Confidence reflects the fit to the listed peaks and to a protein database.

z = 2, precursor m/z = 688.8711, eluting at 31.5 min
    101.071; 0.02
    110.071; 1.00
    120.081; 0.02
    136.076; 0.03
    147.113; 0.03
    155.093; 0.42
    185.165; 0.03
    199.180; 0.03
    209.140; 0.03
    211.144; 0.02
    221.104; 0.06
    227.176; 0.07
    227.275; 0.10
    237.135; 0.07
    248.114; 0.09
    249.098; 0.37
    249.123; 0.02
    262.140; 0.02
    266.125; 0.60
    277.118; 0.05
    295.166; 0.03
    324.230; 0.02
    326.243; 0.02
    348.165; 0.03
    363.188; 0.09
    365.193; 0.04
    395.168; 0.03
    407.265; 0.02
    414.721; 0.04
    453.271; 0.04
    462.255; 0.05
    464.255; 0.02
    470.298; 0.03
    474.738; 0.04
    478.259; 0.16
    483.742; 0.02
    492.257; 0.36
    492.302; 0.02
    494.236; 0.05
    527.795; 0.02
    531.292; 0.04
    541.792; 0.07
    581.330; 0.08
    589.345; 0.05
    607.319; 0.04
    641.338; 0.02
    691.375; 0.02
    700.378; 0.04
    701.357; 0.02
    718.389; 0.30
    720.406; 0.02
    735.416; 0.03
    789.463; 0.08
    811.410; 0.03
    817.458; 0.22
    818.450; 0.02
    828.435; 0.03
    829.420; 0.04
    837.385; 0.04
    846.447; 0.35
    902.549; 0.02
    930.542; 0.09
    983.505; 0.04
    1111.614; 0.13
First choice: HQPLLEQHVLY [0.99]
Modified residues: none
Molecular formula: C64H97N17O17
Mass error: +2.0 ppm
Matched intensity: 69%
Cleavages seen: 6 of 10
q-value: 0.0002
Neutral mass: 1375.728 Da
Cleavage: one end was not made by the enzyme
Order not shown by the fragments: H1-Q2, P3-L5, L10-Y11
Explained peaks: imm(Q) (101.07), imm(H) (110.07), imm(Y) (136.08), internal LL-CO (199.18), internal HV-CO (209.14), internal PL (211.14), internal LL (227.18), internal HV (237.14), b2-H2O (248.11), b2-NH3 (249.10), b2 (266.13), y2 (295.17), internal PLL (324.23), internal QHV (365.19), internal EQH (395.17), b7-H2O^2+ (414.72), internal PLLE (453.27), b8-NH3^2+ (483.74), b8^2+ (492.26), internal EQHV (494.24), y4 (531.29), b9^2+ (541.79), internal PLLEQ (581.33), b5 (589.35), b6-H2O (700.38), b6-NH3 (701.36), b6 (718.39), a7 (818.45), b7-H2O (828.44), b7-NH3 (829.42), b7 (846.45), b8 (983.51), y9 (1111.61)

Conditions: Protease: trypsin. Fragmented by HCD.